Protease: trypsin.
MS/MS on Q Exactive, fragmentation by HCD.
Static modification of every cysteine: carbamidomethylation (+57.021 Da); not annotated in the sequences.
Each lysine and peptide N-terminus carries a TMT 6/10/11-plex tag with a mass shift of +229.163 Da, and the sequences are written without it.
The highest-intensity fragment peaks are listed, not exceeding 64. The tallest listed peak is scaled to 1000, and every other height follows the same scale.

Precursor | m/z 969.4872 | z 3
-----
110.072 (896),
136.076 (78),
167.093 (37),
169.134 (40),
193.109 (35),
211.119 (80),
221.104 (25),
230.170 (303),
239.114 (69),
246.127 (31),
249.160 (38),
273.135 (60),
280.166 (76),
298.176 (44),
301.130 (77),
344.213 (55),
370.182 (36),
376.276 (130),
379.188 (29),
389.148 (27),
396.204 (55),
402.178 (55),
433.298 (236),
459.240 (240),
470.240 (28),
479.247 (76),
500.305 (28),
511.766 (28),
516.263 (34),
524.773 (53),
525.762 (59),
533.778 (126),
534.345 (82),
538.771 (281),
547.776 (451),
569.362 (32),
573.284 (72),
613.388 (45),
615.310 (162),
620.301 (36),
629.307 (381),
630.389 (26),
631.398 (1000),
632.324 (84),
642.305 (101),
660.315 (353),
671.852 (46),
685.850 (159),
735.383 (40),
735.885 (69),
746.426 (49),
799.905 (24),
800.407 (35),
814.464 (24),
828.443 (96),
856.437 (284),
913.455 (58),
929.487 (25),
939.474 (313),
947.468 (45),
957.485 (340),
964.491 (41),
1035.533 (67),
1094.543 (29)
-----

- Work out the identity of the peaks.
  {"y1 +K": 376.276, "y2 +G": 433.298, "y3 +T": 534.345, "y4 +P": 631.398, "y5 +D": 746.426, "y6 +W[+31.9898]": 964.491, "y7 +A": 1035.533, "b1 +N": 344.213, "b2 +D": 459.240, "b3 +G": 516.263, "b4 +G": 573.284, "b5 +S": 660.315, "b7 +PV": 856.437, "b8 +T": 957.485, "b9 +H": 1094.543, "b9 2+": 547.776, "b10 2+ +Y": 629.307, "b11 2+ +I": 685.850, "b12 2+ +V": 735.383, "b13 2+ +E": 799.905, "y4-H2O": 613.388, "y6-NH3": 947.468, "b5-H2O": 642.305, "b8-H2O": 939.474, "b9-H2O 2+": 538.771, "b10-H2O 2+": 620.301, "a5": 632.324, "a7": 828.443, "a8": 929.487, "internal TH-CO": 211.119, "internal TH-H2O": 221.104, "internal TH": 239.114, "internal HY-CO": 273.135, "internal PVT-H2O": 280.166, "internal PVT": 298.176, "internal HY": 301.130, "internal VEC": 389.148, "internal THY": 402.178, "imm. H": 110.072, "imm. Y": 136.076, "tag ion": 230.170, "b12 2+ iso1": 735.885, "b13 2+ iso1": 800.407}

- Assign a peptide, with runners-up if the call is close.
  NDGGSPVTHYIVECLAW[+31.9898]DPTGK
ID confidence: 90%

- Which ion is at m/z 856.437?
  At m/z 856.437 the ion is b7, which denotes the first 7 residues (NDGGSPV), charge 1+.